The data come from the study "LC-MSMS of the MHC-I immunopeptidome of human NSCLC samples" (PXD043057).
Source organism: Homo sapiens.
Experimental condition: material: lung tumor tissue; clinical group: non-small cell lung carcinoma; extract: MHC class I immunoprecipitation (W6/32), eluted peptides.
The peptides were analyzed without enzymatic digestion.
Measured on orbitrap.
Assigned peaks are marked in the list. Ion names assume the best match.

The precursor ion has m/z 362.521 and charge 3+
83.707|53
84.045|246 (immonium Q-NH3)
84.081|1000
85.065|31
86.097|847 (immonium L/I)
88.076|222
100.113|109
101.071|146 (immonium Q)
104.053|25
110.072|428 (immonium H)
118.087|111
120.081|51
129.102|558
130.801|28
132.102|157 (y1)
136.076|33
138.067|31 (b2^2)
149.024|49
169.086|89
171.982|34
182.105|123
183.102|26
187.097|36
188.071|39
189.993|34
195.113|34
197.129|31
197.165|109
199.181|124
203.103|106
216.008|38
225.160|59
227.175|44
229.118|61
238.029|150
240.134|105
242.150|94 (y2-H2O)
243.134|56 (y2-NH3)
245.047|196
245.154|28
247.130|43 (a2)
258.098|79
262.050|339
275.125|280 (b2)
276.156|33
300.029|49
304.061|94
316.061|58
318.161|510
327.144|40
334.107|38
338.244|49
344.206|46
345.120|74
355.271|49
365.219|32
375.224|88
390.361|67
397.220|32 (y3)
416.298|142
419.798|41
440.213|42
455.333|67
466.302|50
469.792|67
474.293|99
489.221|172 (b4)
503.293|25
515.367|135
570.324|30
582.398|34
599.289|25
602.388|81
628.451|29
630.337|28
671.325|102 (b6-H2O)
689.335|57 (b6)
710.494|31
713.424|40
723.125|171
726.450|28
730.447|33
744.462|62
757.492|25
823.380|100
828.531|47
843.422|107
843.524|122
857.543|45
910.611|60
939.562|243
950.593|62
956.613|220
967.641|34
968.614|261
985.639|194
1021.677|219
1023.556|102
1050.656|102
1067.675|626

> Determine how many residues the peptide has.
It has 9 residues.

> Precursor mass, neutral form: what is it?
1084.541 Da, which is the difference m/z − 1.00728 multiplied by 3.

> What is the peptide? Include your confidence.
HHVDSLHQL
Confidence: almost certain

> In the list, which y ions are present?
y1 and y3.